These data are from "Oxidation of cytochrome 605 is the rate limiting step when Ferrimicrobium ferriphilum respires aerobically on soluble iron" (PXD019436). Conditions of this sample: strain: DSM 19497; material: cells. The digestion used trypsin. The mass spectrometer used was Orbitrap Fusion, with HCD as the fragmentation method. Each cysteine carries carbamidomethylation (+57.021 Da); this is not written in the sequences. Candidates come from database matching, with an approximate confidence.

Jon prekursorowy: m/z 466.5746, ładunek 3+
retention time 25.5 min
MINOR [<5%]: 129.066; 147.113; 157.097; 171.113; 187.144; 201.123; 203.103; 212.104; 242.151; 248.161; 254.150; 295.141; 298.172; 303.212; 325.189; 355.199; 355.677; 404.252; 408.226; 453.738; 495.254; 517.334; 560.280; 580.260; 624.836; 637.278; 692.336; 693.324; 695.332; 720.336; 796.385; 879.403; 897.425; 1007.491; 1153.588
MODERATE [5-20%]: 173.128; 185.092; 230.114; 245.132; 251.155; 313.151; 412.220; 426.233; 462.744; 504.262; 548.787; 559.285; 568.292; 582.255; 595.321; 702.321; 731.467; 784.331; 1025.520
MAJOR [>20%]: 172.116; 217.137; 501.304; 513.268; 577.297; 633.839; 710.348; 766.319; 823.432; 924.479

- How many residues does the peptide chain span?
  A total of 12 residues.

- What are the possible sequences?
  #1 MIGATTLDEYRK | 0.99

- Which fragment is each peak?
  internal GA 129.066, y1 147.113, internal IG 171.113, internal TT-H2O 185.092, internal TT 203.103, internal GAT-H2O 212.104, a2 217.137, internal GAT 230.114, internal IGA 242.151, b2 245.132, y2 303.212, y5^2 355.677, y6^2 412.220, y7-H2O^2 453.738, y7^2 462.744, y8-H2O^2 504.262, y8^2 513.268, y9^2 548.787, y10-H2O^2 568.292, y10^2 577.297, y4 595.321, y11-H2O^2 624.836, y11^2 633.839, y5-H2O 692.336, y5-NH3 693.324, y5 710.348, y6 823.432, y7 924.479, y8 1025.520, y10 1153.588

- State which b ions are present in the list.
  b2.

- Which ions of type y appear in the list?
  y1, y2, y4, y5, y6, y7, y8, y9, y10 and y11.